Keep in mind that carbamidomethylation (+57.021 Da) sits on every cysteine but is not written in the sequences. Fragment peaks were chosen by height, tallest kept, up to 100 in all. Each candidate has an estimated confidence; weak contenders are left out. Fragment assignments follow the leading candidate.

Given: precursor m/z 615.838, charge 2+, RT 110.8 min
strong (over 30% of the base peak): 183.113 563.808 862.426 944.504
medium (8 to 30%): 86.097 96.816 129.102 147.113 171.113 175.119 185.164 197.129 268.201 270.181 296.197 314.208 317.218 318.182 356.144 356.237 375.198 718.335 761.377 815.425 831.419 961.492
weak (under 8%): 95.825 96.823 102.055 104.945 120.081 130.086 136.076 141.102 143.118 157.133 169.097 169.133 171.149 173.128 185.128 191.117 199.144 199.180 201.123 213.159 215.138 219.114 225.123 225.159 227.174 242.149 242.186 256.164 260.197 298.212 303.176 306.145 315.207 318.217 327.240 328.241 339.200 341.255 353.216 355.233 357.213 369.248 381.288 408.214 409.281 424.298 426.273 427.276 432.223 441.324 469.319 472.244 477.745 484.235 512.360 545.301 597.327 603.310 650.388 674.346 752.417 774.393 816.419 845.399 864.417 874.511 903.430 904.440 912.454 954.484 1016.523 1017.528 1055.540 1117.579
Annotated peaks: y7 = 862.426; imm L/I = 86.097; b3 = 270.181; y8 = 961.492; y6 = 761.377; y1 = 175.119; b2 = 171.113; a4 = 341.255; y2 = 303.176; y10 = 1117.579; y5 = 674.346; y4 = 545.301; a2 = 143.118; b4 = 369.248; y3 = 432.223; int(GVV) = 256.164; int(GVVT) = 357.213; imm E = 102.055; y8-H2O^2+ = 472.244; a3 = 242.186; y7-NH3 = 845.399
Rank 1: LGVVTSELEQR
Confidence in the match: 0.99
Modifications: none
Calculated monoisotopic mass: 1229.6616 Da
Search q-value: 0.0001
Residues the ladder does not order: none

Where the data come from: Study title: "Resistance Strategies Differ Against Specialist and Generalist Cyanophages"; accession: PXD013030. Sample details: organism: Synechococcus; treatment: uninfected. The sample was digested using trypsin. The mass spectrometer used was Q Exactive, with HCD as the fragmentation method.